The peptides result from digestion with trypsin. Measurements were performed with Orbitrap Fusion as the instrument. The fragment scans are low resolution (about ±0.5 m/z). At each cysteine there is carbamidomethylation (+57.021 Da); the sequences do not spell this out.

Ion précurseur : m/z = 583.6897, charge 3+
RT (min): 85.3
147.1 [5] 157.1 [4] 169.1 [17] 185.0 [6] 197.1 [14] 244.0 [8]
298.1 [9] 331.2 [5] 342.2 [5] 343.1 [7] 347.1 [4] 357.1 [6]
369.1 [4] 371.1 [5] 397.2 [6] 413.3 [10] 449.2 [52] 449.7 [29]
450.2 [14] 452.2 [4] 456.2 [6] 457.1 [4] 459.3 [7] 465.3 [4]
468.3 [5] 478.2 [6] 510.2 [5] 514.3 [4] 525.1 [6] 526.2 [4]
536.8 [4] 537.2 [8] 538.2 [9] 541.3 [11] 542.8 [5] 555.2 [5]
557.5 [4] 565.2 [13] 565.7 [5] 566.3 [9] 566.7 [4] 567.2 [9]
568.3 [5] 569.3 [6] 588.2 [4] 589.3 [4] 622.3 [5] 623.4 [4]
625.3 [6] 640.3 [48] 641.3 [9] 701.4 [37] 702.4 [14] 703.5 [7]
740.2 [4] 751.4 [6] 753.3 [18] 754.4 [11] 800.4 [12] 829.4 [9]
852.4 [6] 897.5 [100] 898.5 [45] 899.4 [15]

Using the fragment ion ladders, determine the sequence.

The precursor, m/z 583.6897 with charge state 3+, has neutral mass 1748.047 Da.

y ladder from the C-terminus, baseline water + proton = 19.018:
y1 147.1: +128.1 = K/Q
y3 331.2: +184.1 = a gap that fits A + L/I, or P + S (order open)
y4 459.3: +128.1 = K/Q
y5 588.2: +128.9 = E
y6 701.4: +113.2 = L/I
y7 800.4: +99.0 = V
y8 897.5: +97.1 = P
Subtract the last y ion from the whole peptide (MH+): 851.6 = an open gap

b ions read from the N-terminal end; the starting point is a proton (1.007):
b2 185.0: +184.0 = a gap that fits A + L/I, or P + S (order open)
b3 298.1: +113.1 = L/I
b4 397.2: +99.1 = V
b6 640.3: +243.1 = a gap that fits D + K/Q, or E + N, or G + W, or R + S (order open)
b7 753.3: +113.0 = L/I
b8 852.4: +99.1 = V

Partial sequence: (184.0 Da)LV(243.1 Da)LVPVLE(K/Q)(184.1 Da)(K/Q). L = Leu or Ile.

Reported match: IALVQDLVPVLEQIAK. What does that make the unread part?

184.0: IA, 184.121 by calculation
243.1: QD, 243.086 by calculation
184.1: IA, 184.121 by calculation
The whole peptide comes to 1748.045 Da, against 1748.047 measured.

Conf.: firm
Fragment annotation: {"y(8)": 897.5, "y(8)^2+": 449.2, "b(6)": 640.3, "y(8) iso1": 898.5, "y(6)": 701.4, "b(7)": 753.3, "y(6) iso1": 702.4, "y(7)": 800.4, "b(7) iso1": 754.4, "b(6) iso1": 641.3, "b(3)": 298.1, "y(4)": 459.3, "b(2)": 185.0, "b(4)": 397.2, "b(8)": 852.4, "y(3)": 331.2, "y(1)": 147.1, "b(6)-H2O": 622.3, "y(5)": 588.2, "a(2)": 157.1}